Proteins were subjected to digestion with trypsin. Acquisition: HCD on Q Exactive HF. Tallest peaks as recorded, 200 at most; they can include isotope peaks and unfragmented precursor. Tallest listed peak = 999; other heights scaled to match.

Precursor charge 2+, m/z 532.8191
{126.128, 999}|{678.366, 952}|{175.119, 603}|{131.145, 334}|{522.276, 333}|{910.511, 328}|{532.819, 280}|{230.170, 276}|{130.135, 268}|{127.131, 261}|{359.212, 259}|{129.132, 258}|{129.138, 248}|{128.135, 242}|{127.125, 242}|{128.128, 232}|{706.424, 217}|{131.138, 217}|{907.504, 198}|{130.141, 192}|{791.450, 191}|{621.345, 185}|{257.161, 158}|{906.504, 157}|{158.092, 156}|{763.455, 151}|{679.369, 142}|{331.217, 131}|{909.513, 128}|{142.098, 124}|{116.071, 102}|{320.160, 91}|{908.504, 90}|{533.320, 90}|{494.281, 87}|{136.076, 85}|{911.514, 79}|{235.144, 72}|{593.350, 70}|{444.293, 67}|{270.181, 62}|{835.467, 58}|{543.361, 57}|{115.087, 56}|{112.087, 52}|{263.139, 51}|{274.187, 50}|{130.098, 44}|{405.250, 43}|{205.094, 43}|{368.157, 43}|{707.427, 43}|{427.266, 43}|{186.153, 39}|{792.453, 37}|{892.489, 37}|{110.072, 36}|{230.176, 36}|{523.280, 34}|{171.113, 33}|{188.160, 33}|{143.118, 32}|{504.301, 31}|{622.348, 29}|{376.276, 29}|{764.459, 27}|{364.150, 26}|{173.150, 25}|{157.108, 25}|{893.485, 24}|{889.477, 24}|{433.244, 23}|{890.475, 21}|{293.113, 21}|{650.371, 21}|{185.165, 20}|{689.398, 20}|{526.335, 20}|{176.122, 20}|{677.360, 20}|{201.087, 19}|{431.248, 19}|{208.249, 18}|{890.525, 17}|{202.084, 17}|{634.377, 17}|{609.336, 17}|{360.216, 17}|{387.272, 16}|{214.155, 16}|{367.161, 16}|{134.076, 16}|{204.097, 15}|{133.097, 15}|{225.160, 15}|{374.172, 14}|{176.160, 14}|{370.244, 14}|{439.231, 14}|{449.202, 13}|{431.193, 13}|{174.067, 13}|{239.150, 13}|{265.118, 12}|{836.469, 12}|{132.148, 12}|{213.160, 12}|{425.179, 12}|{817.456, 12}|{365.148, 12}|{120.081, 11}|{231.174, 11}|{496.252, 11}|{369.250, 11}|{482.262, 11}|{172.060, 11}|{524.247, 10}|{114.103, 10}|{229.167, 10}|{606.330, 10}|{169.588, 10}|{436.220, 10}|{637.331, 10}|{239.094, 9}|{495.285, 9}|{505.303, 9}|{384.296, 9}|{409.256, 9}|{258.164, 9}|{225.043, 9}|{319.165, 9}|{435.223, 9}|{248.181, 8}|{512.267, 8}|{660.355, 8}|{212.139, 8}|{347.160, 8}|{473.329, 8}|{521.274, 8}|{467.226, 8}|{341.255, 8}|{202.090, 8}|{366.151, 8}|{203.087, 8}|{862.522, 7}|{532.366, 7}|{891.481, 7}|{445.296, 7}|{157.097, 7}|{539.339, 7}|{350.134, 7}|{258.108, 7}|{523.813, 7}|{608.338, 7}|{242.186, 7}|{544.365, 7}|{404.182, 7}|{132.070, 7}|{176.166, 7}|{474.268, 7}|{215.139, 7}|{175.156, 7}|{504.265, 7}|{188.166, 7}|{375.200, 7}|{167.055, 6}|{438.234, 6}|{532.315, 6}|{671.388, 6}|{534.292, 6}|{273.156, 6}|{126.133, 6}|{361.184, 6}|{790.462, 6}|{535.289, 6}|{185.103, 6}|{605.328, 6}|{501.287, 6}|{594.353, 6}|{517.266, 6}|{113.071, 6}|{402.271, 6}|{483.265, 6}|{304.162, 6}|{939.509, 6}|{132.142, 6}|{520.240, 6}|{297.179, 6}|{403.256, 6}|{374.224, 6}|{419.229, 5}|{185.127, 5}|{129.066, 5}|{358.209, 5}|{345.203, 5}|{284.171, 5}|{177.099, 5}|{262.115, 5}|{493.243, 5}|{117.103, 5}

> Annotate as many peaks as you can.
175.119 is y1 +R; 274.187 is y2 +V; 387.272 is y3 +I; 444.293 is y4 +G; 543.361 is y5 +V; 706.424 is y6 +Y; 359.212 is b1 +(+229.16)-E; 522.276 is b2 +Y; 621.345 is b3 +V; 678.366 is b4 +G; 791.450 is b5 +I; 890.525 is b6 +V; 157.108 is y1-H2O; 158.092 is y1-NH3; 257.161 is y2-NH3; 370.244 is y3-NH3; 427.266 is y4-NH3; 526.335 is y5-NH3; 689.398 is y6-NH3; 345.203 is y6-NH3++; 504.265 is b2-H2O; 660.355 is b4-H2O; 331.217 is a1; 494.281 is a2; 593.350 is a3; 650.371 is a4; 763.455 is a5; 862.522 is a6; 523.813 is prec-H2O++; 532.819 is prec++; 143.118 is int GI-CO; 157.097 is int VG; 171.113 is int GI; 185.165 is int IV-CO; 213.160 is int IV; 235.144 is int YV-CO; 263.139 is int YV; 270.181 is int VGI; 320.160 is int YVG; 369.250 is int VGIV; 433.244 is int YVGI; 112.087 is immonium R-NH3; 136.076 is immonium Y; 230.170 is whole tag; 126.128 is tag reporter; 126.133 is tag reporter; 127.125 is tag reporter; 127.131 is tag reporter; 128.128 is tag reporter; 128.135 is tag reporter; 129.132 is tag reporter; 129.138 is tag reporter; 130.135 is tag reporter; 130.141 is tag reporter; 131.138 is tag reporter; 131.145 is tag reporter; 132.142 is tag reporter isotope; 132.148 is tag reporter isotope; 176.122 is y1 isotope; 231.174 is whole tag isotope; 258.164 is y2-NH3 isotope; 360.216 is b1 isotope; 445.296 is y4 isotope; 495.285 is a2 isotope; 523.280 is b2 isotope; 533.320 is prec++ isotope; 544.365 is y5 isotope; 594.353 is a3 isotope; 622.348 is b3 isotope; 679.369 is b4 isotope; 707.427 is y6 isotope; 764.459 is a5 isotope; 792.453 is b5 isotope

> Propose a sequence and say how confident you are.
(+229.16)-EYVGIVR
Confidence: 99%
Lower-ranked matches: n/a